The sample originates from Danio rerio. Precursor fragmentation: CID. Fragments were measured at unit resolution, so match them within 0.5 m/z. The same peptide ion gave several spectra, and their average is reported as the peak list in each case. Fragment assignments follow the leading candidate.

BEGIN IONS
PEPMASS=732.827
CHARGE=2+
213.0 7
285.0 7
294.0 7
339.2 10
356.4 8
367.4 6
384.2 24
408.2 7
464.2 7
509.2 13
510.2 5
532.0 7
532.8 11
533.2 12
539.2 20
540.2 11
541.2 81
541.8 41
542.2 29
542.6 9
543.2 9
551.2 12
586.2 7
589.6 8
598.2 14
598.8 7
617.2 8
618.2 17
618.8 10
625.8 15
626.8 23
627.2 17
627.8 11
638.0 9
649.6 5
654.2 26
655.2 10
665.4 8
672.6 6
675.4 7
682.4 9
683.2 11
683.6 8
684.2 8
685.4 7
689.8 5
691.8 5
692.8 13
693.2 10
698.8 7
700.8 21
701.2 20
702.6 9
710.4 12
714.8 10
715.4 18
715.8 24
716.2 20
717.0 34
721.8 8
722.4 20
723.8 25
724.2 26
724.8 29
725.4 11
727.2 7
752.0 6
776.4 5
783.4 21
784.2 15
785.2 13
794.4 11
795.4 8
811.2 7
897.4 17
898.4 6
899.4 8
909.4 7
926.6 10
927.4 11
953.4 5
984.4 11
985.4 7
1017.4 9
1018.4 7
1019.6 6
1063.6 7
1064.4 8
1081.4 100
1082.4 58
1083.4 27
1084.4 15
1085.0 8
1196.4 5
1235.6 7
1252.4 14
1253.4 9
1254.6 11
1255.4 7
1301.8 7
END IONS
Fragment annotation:
mz,ion
294.0,y2 +M(+15.99)K
408.2,y3 +N
539.2,y4 +M
654.2,y5 +D
897.4,y7 +NE
984.4,y8 +S
1081.4,y9 +P
541.2,y9^2
598.2,y10^2 +N
1252.4,y11 +G
626.8,y11^2
213.0,b2 +VL
384.2,b4 +GN
682.4,b7 +PSN
1064.4,y9-NH3
464.2,b5-NH3
551.2,b6-NH3
665.4,b7-NH3
794.4,b8-NH3
909.4,b9-NH3
783.4,y6 or a8
723.8,precursor-H2O^2
655.2,y5 isotope
985.4,y8 isotope
1082.4,y9 isotope
1253.4,y11 isotope
Top hit: VLGNPSNEDMNM(+15.99)K - 95%; alternatively VLGNPSNEDM(+15.99)NMK - 5%
Same sequence; the site is what is uncertain.
Monoisotopic mass: 1463.6385 Da; Explained intensity: 39%; Order not shown by the fragments: V1-L2, M12-K13